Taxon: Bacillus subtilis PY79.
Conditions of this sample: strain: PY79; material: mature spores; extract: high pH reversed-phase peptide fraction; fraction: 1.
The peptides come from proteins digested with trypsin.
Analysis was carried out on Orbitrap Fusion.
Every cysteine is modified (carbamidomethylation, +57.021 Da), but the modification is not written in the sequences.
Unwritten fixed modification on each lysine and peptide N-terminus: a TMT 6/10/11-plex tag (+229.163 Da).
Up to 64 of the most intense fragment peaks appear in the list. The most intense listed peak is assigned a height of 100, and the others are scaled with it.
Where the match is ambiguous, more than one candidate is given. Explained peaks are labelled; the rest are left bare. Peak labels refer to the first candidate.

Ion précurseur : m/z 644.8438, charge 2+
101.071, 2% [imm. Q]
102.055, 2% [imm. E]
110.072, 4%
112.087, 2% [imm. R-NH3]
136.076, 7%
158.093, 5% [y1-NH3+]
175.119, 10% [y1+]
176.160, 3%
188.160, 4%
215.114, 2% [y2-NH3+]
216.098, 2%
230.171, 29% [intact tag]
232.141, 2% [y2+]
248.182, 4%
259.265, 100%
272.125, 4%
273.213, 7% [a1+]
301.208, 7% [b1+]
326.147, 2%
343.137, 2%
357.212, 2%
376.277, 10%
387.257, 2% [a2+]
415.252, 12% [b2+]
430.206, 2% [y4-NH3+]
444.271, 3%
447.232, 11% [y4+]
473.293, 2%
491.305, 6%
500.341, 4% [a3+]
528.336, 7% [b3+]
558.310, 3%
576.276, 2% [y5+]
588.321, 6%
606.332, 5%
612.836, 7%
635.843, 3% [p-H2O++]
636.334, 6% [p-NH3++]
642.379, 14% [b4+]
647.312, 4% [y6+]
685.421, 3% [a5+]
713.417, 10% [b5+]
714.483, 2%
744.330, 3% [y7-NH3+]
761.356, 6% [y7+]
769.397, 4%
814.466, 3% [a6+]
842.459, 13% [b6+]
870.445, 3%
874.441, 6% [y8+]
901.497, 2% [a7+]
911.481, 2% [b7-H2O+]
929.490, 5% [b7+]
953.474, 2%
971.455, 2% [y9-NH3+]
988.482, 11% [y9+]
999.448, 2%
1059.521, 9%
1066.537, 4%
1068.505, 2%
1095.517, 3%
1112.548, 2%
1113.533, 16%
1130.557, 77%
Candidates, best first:
1. ANLNAESQGR (prob. 99%)
Modifications: only the fixed ones
Theoretical neutral mass: 1287.6734 Da
Precursor error: -0.3 ppm
Intensity explained: 40%
Observed mass: 1287.673 Da